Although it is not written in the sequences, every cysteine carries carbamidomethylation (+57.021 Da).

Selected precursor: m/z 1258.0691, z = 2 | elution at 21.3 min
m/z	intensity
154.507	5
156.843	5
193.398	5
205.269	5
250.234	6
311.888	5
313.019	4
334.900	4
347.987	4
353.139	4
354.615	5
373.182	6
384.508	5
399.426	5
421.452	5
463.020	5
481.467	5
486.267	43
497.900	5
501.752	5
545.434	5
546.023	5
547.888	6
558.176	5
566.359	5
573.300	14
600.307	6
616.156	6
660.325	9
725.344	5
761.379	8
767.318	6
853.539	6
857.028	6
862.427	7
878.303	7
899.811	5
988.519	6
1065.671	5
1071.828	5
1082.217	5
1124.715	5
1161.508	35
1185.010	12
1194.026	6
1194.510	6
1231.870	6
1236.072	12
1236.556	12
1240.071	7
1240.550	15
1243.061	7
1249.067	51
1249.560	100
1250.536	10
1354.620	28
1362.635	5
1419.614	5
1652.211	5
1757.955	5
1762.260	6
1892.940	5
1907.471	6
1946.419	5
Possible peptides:
1. SRELNSGNTSDSGNSFTTSSPQNK: probable
Modifications: none
Molecular formula: C99H159N33O44
Measured neutral mass: 2514.124 Da
Order not fixed by the main ion series: S1-E3, S6-D11, S12-N14, S15-F16, S20-N23
Ion assignments:
154.507	5	?
156.843	5	?
193.398	5	?
205.269	5	?
250.234	6	?
311.888	5	?
313.019	4	?
334.900	4	?
347.987	4	?
353.139	4	?
354.615	5	?
373.182	6	b3
384.508	5	?
399.426	5	?
421.452	5	?
463.020	5	?
481.467	5	?
486.267	43	b4
497.900	5	?
501.752	5	?
545.434	5	?
546.023	5	?
547.888	6	?
558.176	5	?
566.359	5	?
573.300	14	y5
600.307	6	b5
616.156	6	?
660.325	9	y6
725.344	5	?
761.379	8	y7
767.318	6	?
853.539	6	?
857.028	6	?
862.427	7	y8
878.303	7	?
899.811	5	?
988.519	6	?
1065.671	5	?
1071.828	5	?
1082.217	5	?
1124.715	5	?
1161.508	35	b11
1185.010	12	b23²⁺
1194.026	6	?
1194.510	6	?
1231.870	6	?
1236.072	12	?
1236.556	12	?
1240.071	7	?
1240.550	15	?
1243.061	7	?
1249.067	51	precursor-H2O²⁺
1249.560	100	precursor-NH3²⁺
1250.536	10	?
1354.620	28	y13
1362.635	5	?
1419.614	5	b14
1652.211	5	?
1757.955	5	?
1762.260	6	?
1892.940	5	?
1907.471	6	?
1946.419	5	?

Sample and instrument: Sample details: run type: standard. Spectra were acquired by HCD fragmentation. The sample consists of synthetic peptides.